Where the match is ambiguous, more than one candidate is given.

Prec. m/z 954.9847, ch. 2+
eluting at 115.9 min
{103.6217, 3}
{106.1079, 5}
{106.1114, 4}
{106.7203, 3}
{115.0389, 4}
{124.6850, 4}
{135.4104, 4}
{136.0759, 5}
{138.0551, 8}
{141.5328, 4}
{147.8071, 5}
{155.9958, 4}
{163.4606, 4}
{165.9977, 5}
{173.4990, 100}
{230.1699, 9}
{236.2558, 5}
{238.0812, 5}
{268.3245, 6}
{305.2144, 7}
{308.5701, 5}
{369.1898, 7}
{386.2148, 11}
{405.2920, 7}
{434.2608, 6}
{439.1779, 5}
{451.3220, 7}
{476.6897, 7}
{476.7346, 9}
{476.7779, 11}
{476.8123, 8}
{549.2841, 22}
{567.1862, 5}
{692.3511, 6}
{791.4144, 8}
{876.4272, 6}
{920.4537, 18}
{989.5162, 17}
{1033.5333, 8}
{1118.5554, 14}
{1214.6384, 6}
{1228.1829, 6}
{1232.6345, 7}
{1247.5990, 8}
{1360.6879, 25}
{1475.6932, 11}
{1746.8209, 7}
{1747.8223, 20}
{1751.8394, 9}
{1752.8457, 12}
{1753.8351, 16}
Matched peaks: 386.2148 y3 | 876.4272 y7 | 989.5162 y8 | 1118.5554 y9 | 1247.5990 y10 | 1475.6932 y12 | 434.2608 b1 | 549.2841 b2 | 791.4144 b4 | 920.4537 b5 | 1033.5333 b6 | 1232.6345 b8 | 1360.6879 b9 | 369.1898 y3-NH3 | 1214.6384 b8-H2O | 136.0759 imm. Y | 305.2144 cleaved tag
ID: (tmtpro)-EDLEELQAQYPNR (99%)
Mods: a TMTpro tag on the N-terminus; Calculated mass: 1907.9550 Da; Error: -0.1 ppm; Bond coverage: 9 of 12; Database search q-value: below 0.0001; Species: Mus musculus; Order not fixed by the main ion series: Q7-A8, P11-R13

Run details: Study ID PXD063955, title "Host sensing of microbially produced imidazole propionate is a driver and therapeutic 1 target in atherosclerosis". The material is from Mus musculus. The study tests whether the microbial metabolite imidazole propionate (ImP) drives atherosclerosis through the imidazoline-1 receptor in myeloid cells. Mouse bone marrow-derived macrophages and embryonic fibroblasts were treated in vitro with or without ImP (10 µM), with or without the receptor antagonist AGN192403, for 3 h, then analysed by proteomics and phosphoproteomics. Digestion of the proteins employed trypsin. Note that the data were acquired on Orbitrap Fusion with HCD fragmentation.